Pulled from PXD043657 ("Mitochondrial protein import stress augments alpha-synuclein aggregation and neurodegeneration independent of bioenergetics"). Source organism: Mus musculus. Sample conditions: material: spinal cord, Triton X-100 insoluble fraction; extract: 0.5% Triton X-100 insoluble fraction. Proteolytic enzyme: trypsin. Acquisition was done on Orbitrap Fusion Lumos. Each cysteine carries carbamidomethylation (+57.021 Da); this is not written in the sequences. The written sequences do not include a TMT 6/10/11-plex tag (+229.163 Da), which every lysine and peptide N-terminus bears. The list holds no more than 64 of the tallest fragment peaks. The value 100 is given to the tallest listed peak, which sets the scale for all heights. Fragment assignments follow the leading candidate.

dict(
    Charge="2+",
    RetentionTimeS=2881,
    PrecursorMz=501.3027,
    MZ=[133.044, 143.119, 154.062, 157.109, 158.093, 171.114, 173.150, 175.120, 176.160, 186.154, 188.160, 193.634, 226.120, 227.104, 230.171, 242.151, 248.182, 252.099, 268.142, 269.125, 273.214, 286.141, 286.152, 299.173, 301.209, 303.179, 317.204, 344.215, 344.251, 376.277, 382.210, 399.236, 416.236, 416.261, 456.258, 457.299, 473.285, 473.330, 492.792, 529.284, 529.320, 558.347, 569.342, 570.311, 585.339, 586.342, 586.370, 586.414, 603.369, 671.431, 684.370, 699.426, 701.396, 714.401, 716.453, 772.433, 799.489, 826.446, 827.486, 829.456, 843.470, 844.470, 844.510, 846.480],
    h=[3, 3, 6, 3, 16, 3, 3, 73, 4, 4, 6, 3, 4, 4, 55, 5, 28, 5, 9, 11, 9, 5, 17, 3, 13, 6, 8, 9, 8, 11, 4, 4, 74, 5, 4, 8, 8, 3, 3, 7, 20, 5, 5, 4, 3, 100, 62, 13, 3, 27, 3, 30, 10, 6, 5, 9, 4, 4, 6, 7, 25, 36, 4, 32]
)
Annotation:
586.342,b4
416.236,b2
175.120,y1
586.370,y5
230.171,tag ion
699.426,b5
671.431,a5
529.320,b3
286.152,y2-17
158.093,y1-17
301.209,b1
701.396,y6
273.214,a1
473.285,y4
827.486,b6
303.179,y2
558.347,a4
569.342,y5-17
286.141,internal DLG
416.261,y3
242.151,internal LQ
399.236,y3-17
456.258,y4-17
799.489,a6
143.119,internal LG-28
492.792,precursor-17^2+
157.109,y1-18
684.370,y6-17
171.114,internal LG
299.173,internal GLQ
Peptide candidates:
1. ADLGLQR	99%
Theoretical neutral mass: 1000.5868 Da | Bonds covered: 6 of 6 | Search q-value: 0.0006 | Protein: Unconventional myosin-Id (Myo1d, Q5SYD0) | Position in protein: 815-821 | Organism: Mus musculus